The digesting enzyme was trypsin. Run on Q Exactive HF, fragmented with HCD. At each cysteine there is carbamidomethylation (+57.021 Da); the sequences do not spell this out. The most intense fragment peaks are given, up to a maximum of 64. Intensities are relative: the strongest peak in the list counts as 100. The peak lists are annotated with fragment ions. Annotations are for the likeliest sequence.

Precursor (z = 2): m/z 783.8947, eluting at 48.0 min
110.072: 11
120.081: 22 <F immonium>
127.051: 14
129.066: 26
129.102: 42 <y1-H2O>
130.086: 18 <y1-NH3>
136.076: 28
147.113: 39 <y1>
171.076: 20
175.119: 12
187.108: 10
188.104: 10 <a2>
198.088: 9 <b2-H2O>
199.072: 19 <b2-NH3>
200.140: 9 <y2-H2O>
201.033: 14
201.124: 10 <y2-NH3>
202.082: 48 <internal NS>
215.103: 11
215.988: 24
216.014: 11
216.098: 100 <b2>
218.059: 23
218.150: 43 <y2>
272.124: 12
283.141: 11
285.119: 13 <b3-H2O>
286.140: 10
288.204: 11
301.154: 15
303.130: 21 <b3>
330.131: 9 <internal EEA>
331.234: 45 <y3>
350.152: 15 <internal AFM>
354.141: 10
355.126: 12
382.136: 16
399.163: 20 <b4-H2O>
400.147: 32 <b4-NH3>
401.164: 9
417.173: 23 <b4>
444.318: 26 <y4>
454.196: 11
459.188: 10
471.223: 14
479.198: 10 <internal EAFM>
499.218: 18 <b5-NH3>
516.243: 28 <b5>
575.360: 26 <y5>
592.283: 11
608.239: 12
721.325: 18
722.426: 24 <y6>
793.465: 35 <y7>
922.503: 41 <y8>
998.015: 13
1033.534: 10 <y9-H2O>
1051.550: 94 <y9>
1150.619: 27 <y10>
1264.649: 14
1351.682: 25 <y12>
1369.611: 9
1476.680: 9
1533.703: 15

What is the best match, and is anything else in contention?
{"TNSNVEEAFMIIAK": 0.99}

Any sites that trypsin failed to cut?
Missed cleavages: none.